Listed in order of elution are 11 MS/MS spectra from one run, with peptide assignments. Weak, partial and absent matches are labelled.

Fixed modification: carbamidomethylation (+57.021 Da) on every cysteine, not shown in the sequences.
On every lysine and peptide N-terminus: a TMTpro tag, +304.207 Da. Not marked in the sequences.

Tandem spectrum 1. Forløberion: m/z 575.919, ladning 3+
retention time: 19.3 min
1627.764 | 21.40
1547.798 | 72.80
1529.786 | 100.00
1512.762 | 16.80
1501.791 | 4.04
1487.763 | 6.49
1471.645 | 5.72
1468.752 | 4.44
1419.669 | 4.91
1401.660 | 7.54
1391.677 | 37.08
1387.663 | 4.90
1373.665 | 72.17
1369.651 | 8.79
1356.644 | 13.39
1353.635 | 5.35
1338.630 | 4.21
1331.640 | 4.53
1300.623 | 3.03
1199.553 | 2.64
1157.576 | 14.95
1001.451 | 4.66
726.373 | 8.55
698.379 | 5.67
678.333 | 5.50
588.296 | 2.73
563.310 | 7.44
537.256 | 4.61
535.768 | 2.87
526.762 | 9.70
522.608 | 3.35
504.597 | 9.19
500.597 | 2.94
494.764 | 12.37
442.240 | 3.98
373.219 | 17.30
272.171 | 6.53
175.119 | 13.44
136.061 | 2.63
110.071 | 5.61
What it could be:
1. GGSGYHS(+79.97)RS(+79.97)PTR (prob. 85%)
Protein: Serine/arginine repetitive matrix protein 2 (Srrm2, Q8BTI8) | Residues: 1772-1783 | Taxon: Mus musculus
Annotated peaks: 175.119 (y_1); 373.219 (y_3); 563.310 (b_4); 726.373 (b_5); 442.240 (y_4-H3PO4); 698.379 (a_5); 110.071 (imm. H)

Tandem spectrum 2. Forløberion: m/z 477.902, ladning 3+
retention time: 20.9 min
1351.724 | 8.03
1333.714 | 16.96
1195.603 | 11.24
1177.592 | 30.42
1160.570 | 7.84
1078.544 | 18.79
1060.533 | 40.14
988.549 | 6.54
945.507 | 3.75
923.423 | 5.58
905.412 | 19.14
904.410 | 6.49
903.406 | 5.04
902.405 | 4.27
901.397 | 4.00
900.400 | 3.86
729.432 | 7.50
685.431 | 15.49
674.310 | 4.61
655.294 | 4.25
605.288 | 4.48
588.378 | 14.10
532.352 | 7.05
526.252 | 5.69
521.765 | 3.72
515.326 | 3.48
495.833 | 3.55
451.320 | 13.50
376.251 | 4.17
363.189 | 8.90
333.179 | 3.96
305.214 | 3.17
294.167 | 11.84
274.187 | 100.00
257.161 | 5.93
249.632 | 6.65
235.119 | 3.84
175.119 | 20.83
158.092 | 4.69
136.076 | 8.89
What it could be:
1. ARQS(+79.97)SEDVR (prob. 95%)
Protein: Ephrin type-A receptor 2 (Epha2, Q03145) | Residues: 568-576 | Taxon: Mus musculus
Annotated peaks: 175.119 (y_1); 274.187 (y_2); 605.288 (y_5); 376.251 (b_1); 532.352 (b_2); 158.092 (y_1-NH3); 257.161 (y_2-NH3); 674.310 (y_6-H3PO4); 515.326 (b_2-NH3); 729.432 (b_4-H3PO4); 945.507 (b_6-H3PO4); 1060.533 (b_7-H3PO4); 305.214 (whole tag)

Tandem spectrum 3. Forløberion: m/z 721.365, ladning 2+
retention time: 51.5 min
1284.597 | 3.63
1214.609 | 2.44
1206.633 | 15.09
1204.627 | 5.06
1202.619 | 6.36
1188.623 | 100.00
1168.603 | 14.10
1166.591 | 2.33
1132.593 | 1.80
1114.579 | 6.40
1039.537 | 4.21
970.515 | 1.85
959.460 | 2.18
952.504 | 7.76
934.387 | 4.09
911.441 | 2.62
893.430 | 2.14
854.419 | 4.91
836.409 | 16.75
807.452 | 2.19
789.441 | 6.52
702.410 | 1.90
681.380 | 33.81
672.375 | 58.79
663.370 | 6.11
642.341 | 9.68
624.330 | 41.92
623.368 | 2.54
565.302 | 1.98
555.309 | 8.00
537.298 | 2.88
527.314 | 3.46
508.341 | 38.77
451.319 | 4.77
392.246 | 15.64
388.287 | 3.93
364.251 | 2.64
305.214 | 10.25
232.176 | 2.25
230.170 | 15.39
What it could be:
1. SYS(+79.97)PDGK (prob. 99%)
Annotated peaks: 451.319 (y_1); 508.341 (y_2); 623.368 (y_3); 392.246 (b_1); 555.309 (b_2); 934.387 (b_5); 702.410 (y_4-H2O); 789.441 (y_5-H3PO4); 952.504 (y_6-H3PO4); 537.298 (b_2-H2O); 624.330 (b_3-H3PO4); 836.409 (b_5-H3PO4); 893.430 (b_6-H3PO4); 364.251 (a_1); 527.314 (a_2); 672.375 (parent-H3PO4 2+); 305.214 (whole tag)

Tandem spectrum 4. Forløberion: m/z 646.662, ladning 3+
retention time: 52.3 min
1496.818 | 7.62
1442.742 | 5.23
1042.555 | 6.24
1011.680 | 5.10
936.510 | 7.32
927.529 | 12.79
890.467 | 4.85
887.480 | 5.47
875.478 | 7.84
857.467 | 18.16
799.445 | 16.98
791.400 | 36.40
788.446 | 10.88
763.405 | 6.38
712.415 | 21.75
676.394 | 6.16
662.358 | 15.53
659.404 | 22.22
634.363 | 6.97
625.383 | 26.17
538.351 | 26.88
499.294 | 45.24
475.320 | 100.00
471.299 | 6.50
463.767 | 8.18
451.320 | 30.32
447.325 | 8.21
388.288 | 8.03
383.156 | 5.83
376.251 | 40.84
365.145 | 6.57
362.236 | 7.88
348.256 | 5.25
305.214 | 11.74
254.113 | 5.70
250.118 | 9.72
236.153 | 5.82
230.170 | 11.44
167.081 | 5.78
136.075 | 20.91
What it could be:
1. AVPSESPS(+79.97)SSSSK (prob. 60%)
2. AVPSES(+79.97)PSSSSSK (prob. 35%)
Too few site-determining ions to place the modification firmly.
Protein: General transcription factor IIE subunit 2 (Gtf2e2, Q9D902) | Residues: 26-38 | Taxon: Mus musculus
Annotated peaks under the best match: 451.320 (y_1); 538.351 (y_2); 625.383 (y_3); 712.415 (y_4); 799.445 (y_5); 376.251 (b_1); 475.320 (b_2); 659.404 (b_4); 788.446 (b_5); 875.478 (b_6); 857.467 (b_6-H2O); 348.256 (a_1); 447.325 (a_2); 305.214 (whole tag)

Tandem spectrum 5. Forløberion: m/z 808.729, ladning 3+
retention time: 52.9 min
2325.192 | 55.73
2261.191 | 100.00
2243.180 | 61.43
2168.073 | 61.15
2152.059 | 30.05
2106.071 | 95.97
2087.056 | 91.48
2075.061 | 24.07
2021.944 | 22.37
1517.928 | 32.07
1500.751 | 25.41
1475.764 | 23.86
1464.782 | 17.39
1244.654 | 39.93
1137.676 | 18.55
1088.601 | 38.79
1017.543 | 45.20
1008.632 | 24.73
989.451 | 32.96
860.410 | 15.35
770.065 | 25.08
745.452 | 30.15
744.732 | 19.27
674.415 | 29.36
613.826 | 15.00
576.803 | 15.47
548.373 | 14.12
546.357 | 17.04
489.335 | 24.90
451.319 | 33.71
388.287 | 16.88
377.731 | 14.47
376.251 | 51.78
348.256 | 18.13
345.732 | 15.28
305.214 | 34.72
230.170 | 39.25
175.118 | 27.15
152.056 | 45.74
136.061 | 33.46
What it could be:
1. ALGQAAS(+79.97)DSSGPEDM(+15.99)KR (prob. 55%)
2. ALGQAASDS(+79.97)SGPEDM(+15.99)KR (prob. 30%)
3. ALGQAASDSS(+79.97)GPEDM(+15.99)KR (prob. 15%)
Too few site-determining ions to place the modification firmly.
Protein: BOS complex subunit NOMO1 (Nomo1, Q6GQT9) | Residues: 1188-1204 | Taxon: Mus musculus
Annotated peaks under the best match: 175.118 (y_1); 377.731 (y_3 2+); 576.803 (y_7 2+); 376.251 (b_1); 489.335 (b_2); 546.357 (b_3); 674.415 (b_4); 745.452 (b_5); 345.732 (y_3-CH4SO 2+); 1088.601 (y_7-CH4SO); 348.256 (a_1); 305.214 (whole tag)

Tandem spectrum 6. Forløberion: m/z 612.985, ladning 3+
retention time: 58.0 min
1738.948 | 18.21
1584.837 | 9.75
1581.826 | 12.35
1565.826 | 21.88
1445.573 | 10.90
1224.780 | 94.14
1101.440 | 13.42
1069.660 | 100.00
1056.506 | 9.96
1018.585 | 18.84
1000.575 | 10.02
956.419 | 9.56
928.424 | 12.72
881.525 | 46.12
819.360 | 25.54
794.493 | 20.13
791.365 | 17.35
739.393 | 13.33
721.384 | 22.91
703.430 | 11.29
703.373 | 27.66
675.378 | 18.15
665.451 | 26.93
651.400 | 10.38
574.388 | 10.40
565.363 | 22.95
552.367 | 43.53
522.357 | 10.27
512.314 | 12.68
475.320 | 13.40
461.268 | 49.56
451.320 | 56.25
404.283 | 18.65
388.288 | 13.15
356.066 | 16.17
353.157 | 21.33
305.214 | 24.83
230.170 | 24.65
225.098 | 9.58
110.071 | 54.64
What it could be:
1. SS(+79.97)PYHSELTK (prob. 85%)
2. S(+79.97)SPYHSELTK (prob. 15%)
Too few site-determining ions to place the modification firmly.
Protein: Protein SREK1IP1 (Srek1ip1, Q4V9W2) | Residues: 143-152 | Taxon: Mus musculus
Annotated peaks under the best match: 451.320 (y_1); 552.367 (y_2); 665.451 (y_3); 794.493 (y_4); 881.525 (y_5); 1018.585 (y_6); 819.360 (b_4); 956.419 (b_5); 1000.575 (y_6-H2O); 461.268 (b_2-H3PO4); 721.384 (b_4-H3PO4); 791.365 (a_4); 928.424 (a_5); 110.071 (imm. H); 305.214 (whole tag)

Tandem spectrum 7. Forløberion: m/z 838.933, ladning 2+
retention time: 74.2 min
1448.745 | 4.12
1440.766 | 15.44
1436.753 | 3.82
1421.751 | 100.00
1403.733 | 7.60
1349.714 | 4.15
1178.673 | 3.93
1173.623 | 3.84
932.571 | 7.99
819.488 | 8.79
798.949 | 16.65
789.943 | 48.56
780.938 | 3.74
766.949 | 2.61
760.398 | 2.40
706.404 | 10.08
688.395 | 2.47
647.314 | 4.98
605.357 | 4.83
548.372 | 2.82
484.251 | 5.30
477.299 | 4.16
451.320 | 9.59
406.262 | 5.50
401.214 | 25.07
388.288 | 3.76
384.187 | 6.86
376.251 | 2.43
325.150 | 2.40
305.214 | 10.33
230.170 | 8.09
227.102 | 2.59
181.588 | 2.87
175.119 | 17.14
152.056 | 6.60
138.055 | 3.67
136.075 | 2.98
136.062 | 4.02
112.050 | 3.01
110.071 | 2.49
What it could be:
1. TAQTLLYT(+79.97)PER (prob. 99%)
Protein: Treslin (Ticrr, Q8BQ33) | Residues: 1127-1137 | Taxon: Mus musculus
Annotated peaks: 175.119 (y_1); 401.214 (y_3); 406.262 (b_1); 477.299 (b_2); 605.357 (b_3); 706.404 (b_4); 819.488 (b_5); 932.571 (b_6); 384.187 (y_3-NH3); 484.251 (y_4-H3PO4); 647.314 (y_5-H3PO4); 760.398 (y_6-H3PO4); 1173.623 (y_10-H3PO4); 688.395 (b_4-H2O); 1178.673 (b_8-H3PO4); 789.943 (parent-H3PO4 2+); 227.102 (internal PE); 136.075 (imm. Y); 305.214 (whole tag)

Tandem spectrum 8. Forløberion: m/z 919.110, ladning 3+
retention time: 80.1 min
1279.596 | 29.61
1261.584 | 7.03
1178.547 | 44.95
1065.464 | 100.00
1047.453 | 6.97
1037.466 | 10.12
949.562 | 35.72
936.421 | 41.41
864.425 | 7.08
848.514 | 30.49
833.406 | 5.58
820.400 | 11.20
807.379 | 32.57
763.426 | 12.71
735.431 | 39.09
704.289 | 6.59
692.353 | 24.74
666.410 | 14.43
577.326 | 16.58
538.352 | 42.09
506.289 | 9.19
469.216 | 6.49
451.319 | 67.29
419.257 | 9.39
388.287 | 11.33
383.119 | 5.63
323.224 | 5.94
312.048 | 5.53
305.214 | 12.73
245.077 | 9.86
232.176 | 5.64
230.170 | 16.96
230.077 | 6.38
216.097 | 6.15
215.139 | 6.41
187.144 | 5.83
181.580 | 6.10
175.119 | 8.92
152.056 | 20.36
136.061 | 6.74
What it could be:
1. NSADDEELTNDSLTLS(+79.97)QSK (prob. 99%)
Protein: PHD finger protein 14 (Phf14, Q9D4H9) | Residues: 272-290 | Taxon: Mus musculus
Annotated peaks: 451.319 (y_1); 538.352 (y_2); 666.410 (y_3); 833.406 (y_4); 419.257 (b_1); 506.289 (b_2); 577.326 (b_3); 692.353 (b_4); 807.379 (b_5); 936.421 (b_6); 1065.464 (b_7); 1178.547 (b_8); 1279.596 (b_9); 735.431 (y_4-H3PO4); 848.514 (y_5-H3PO4); 949.562 (y_6-H3PO4); 1047.453 (b_7-H2O); 1261.584 (b_9-H2O); 1037.466 (a_7); 187.144 (internal LT-CO); 215.139 (internal LT); 216.097 (internal TN); 230.077 (internal ND); 245.077 (internal DE); 305.214 (whole tag)

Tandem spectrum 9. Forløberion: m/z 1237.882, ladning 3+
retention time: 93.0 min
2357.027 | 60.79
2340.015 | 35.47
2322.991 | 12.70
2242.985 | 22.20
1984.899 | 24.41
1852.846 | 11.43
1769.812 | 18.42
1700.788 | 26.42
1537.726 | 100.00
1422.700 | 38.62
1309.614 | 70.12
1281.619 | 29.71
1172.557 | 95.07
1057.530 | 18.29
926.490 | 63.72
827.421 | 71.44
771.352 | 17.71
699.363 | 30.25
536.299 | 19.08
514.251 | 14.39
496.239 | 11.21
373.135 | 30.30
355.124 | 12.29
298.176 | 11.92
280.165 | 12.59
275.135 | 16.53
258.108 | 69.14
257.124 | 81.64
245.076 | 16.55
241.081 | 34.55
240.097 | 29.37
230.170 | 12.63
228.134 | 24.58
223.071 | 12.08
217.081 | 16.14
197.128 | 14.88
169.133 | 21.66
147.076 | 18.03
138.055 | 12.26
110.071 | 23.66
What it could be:
1. GSSYQVMDHLDYS(+79.97)TNEENPVTTDEQIVQQ (prob. 75%)
2. GSSYQVMDHLDYST(+79.97)NEENPVTTDEQIVQQ (prob. 20%)
Too few site-determining ions to place the modification firmly.
Protein: Signal peptide peptidase-like 2A (Sppl2a, Q9JJF9) | Residues: 495-523 | Taxon: Mus musculus
Annotated peaks under the best match: 147.076 (y_1); 275.135 (y_2); 536.299 (b_3); 699.363 (b_4); 827.421 (b_5); 926.490 (b_6); 1057.530 (b_7); 1172.557 (b_8); 1309.614 (b_9); 1422.700 (b_10); 1537.726 (b_11); 1700.788 (b_12); 257.124 (y_2-H2O); 258.108 (y_2-NH3); 1769.812 (b_13-H3PO4); 1984.899 (b_15-H3PO4); 2242.985 (b_17-H3PO4); 2357.027 (b_18-H3PO4); 1281.619 (a_9); 169.133 (internal PV-CO); 197.128 (internal PV); 217.081 (internal TD); 228.134 (internal QV); 245.076 (internal DE); 280.165 (internal PVT-H2O); 298.176 (internal PVT); 355.124 (internal NEE-H2O); 373.135 (internal NEE); 514.251 (internal PVTTD); 110.071 (imm. H)

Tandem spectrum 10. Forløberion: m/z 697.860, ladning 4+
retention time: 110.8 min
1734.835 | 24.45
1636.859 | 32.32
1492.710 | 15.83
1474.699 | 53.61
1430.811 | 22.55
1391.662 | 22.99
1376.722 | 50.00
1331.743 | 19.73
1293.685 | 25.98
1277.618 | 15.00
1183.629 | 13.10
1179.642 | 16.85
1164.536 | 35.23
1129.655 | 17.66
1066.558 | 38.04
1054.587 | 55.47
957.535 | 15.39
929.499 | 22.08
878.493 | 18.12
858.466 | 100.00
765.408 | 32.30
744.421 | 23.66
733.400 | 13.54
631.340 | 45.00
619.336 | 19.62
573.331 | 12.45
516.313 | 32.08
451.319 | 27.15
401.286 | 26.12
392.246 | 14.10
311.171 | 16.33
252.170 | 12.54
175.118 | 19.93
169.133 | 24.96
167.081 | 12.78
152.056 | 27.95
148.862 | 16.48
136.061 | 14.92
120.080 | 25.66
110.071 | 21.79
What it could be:
1. SSS(+79.97)APNVHINTIEPVNIDDLIR (prob. 65%)
2. SS(+79.97)SAPNVHINTIEPVNIDDLIR (prob. 30%)
Too few site-determining ions to place the modification firmly.
Protein: Serine/threonine-protein kinase B-raf (Braf, P28028) | Residues: 346-367 | Taxon: Mus musculus
Annotated peaks under the best match: 175.118 (y_1); 401.286 (y_3); 516.313 (y_4); 631.340 (y_5); 744.421 (y_6); 858.466 (y_7); 957.535 (y_8); 1054.587 (y_9); 1183.629 (y_10); 392.246 (b_1); 1164.536 (b_8); 1277.618 (b_9); 1391.662 (b_10); 1492.710 (b_11); 1734.835 (b_13); 619.336 (b_4-H3PO4); 929.499 (b_7-H3PO4); 1066.558 (b_8-H3PO4); 1179.642 (b_9-H3PO4); 1293.685 (b_10-H3PO4); 1474.699 (b_11-H2O); 1636.859 (b_13-H3PO4); 311.171 (internal PNV); 110.071 (imm. H)

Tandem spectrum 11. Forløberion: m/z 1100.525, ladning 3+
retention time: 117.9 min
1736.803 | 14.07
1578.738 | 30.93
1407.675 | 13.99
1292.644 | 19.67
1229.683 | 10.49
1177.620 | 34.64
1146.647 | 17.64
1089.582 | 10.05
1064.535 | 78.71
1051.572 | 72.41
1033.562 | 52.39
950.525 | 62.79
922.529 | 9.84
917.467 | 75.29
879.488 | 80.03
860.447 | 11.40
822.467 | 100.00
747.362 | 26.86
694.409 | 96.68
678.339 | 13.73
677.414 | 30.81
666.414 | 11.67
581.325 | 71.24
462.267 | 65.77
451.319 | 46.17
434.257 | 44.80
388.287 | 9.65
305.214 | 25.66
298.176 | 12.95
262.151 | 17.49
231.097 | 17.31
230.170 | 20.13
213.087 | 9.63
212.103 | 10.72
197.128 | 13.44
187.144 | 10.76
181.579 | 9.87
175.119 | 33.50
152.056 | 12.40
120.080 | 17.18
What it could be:
1. EFLQGATITEASAGNDDIFGLS(+79.97)TDSLSR (prob. 98%)
Protein: Rab-3A-interacting protein (Rab3ip, Q68EF0) | Residues: 117-144 | Taxon: Mus musculus
Annotated peaks: 175.119 (y_1); 262.151 (y_2); 462.267 (y_4); 678.339 (y_6); 434.257 (b_1); 581.325 (b_2); 694.409 (b_3); 822.467 (b_4); 879.488 (b_5); 950.525 (b_6); 1051.572 (b_7); 747.362 (y_7-H3PO4); 860.447 (y_8-H3PO4); 917.467 (y_9-H3PO4); 1064.535 (y_10-H3PO4); 1177.620 (y_11-H3PO4); 1292.644 (y_12-H3PO4); 1407.675 (y_13-H3PO4); 1578.738 (y_15-H3PO4); 1736.803 (y_17-H3PO4); 1033.562 (b_7-H2O); 1146.647 (b_8-H2O); 666.414 (a_3); 922.529 (a_6); 213.087 (internal TE-H2O); 231.097 (internal TE); 120.080 (imm. F); 305.214 (whole tag)

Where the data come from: The sample was sourced from Mus musculus. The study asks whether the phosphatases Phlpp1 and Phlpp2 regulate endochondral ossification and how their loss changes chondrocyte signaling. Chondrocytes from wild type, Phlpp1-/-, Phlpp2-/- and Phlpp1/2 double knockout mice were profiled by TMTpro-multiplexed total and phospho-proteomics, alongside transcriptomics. Sample details: material: chondrocytes; extract: phosphopeptide enriched (Fe-NTA); fraction: 07. The proteins had been digested by trypsin. What were the spectra measured on? Orbitrap Fusion Lumos.